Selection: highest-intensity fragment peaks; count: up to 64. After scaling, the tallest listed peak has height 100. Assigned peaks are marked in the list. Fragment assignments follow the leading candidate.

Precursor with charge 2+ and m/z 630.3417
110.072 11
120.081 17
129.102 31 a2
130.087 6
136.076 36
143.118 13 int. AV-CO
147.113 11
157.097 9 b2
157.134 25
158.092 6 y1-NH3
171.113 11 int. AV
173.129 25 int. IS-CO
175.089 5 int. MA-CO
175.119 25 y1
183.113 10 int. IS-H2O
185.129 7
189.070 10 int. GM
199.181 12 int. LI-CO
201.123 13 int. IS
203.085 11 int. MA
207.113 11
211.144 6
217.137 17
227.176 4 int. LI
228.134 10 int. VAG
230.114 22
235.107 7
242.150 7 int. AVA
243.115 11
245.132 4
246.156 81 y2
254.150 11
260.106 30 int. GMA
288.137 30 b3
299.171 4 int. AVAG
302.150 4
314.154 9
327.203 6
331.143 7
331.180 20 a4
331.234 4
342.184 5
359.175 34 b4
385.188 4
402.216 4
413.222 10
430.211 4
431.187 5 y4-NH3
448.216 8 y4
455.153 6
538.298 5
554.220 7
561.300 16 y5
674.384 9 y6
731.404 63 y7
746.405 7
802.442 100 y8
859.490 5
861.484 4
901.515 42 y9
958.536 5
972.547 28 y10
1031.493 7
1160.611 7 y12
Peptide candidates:
#1 VGMAVAGLISDAR (confidence 99%)
Mods: none
Calculated mass: 1258.6704 Da
Error: -1.2 ppm
Explained intensity: 69%
Precursor neutral mass: 1258.669 Da
Termini: one end was not made by the enzyme

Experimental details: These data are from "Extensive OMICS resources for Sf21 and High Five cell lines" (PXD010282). Species listed for the study: Spodoptera frugiperda and Trichoplusia ni. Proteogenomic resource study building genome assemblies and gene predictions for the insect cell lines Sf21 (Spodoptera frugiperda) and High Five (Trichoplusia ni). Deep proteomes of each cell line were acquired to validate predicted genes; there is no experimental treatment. Recorded for this sample: strain: Sf21; material: cells; extract: tryptic peptides, high pH reversed-phase prefractionated; method: MaxQuant Andromeda peak list, HCD FTMS. Peptides were produced with trypsin as the protease. Processing: isotope clusters collapsed and converted to charge 1; other peaks left as measured.